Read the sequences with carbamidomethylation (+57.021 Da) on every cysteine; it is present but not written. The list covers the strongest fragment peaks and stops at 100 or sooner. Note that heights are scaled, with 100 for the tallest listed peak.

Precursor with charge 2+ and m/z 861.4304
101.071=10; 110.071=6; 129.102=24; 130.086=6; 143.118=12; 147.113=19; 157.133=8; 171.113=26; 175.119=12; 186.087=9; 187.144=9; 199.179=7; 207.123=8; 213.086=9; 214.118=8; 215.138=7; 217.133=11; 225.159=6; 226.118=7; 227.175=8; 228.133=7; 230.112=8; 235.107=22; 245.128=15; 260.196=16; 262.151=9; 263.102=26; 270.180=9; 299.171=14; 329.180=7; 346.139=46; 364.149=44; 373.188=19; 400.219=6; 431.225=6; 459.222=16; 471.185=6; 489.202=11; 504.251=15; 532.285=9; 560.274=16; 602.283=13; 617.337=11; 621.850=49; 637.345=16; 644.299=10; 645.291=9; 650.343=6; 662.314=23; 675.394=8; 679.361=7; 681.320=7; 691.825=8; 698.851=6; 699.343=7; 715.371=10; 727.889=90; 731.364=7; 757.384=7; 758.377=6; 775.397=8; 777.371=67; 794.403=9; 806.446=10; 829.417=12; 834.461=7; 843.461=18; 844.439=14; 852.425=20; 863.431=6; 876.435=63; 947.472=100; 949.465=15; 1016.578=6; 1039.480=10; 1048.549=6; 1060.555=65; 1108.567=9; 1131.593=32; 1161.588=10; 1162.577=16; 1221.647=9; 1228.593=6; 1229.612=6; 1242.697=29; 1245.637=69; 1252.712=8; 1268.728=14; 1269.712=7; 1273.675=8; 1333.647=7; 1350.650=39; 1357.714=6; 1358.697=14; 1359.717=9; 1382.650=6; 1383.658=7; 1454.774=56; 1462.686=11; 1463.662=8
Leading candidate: DFTINALAVCLNQSR [confident]
Modified residues: only the fixed ones
Formula: C73H120N22O24S
Calculated monoisotopic mass: 1720.8567 Da
Intensity explained: 49%
Neutral mass: 1720.846 Da
Order taken from the database: D1-F2, N12-Q13
Ion assignments:
Q immonium	101.071
internal AV-CO	143.118
internal AV	171.113
y1	175.119
internal NA	186.087
internal TI-CO	187.144
internal TI	215.138
internal IN	228.133
a2	235.107
y2	262.151
b2	263.102
internal INA	299.171
internal TIN	329.180
b3-H2O	346.139
b3	364.149
internal VCL	373.188
internal TINA	400.219
b4-H2O	459.222
y4	504.251
y5	617.337
b6-H2O	644.299
b6-NH3	645.291
b6	662.314
b7-H2O	757.384
b7-NH3	758.377
b7	775.397
y6	777.371
p-H2O++	852.425
y7	876.435
y8	947.472
y9	1060.555
y10	1131.593
y11	1245.637

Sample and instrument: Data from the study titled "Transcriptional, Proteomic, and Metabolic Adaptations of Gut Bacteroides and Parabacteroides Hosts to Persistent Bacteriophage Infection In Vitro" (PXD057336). Proteins were subjected to digestion with trypsin. Mass spectrometer Orbitrap Exploris 480, fragmentation HCD.